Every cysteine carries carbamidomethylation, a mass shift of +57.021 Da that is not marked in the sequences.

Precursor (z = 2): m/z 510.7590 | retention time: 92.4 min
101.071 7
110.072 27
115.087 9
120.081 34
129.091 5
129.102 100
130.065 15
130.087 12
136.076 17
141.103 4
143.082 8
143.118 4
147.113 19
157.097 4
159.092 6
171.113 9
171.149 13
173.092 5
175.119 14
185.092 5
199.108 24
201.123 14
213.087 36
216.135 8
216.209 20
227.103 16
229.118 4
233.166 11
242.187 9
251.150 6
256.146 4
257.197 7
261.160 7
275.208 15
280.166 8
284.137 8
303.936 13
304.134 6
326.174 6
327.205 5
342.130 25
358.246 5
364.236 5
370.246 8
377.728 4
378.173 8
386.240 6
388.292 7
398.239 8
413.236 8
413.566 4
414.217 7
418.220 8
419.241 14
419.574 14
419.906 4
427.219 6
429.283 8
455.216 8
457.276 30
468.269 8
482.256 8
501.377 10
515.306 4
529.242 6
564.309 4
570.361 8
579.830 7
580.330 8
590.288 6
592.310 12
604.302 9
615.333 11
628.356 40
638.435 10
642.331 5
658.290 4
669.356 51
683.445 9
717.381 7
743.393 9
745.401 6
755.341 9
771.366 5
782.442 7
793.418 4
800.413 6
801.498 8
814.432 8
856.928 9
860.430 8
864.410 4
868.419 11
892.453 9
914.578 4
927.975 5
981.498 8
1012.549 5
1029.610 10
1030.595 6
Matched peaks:
y1+ 175.119
y3+ 418.220
y4+ 604.302
y5+ 717.381
y6+ 864.410
y7++ 482.256
b2+ 157.097
b3+ 304.134
a2+ 129.102
imm(W) 159.092
Leading candidate: GVM(ox)LWGWR, near certain
Precursor mass error: +2.3 ppm
Cleavages seen: 6 of 7
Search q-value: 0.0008
Measured neutral mass: 1019.503 Da

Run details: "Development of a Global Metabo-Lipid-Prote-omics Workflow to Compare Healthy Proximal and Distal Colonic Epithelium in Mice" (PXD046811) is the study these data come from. Sample: Mus musculus. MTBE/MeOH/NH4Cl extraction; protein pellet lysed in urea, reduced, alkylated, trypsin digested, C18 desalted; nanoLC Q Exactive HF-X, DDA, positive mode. Conditions of this sample: genotype: wild type; health: healthy. Enzyme: trypsin. Fragmentation: HCD; instrument: Q Exactive HF-X.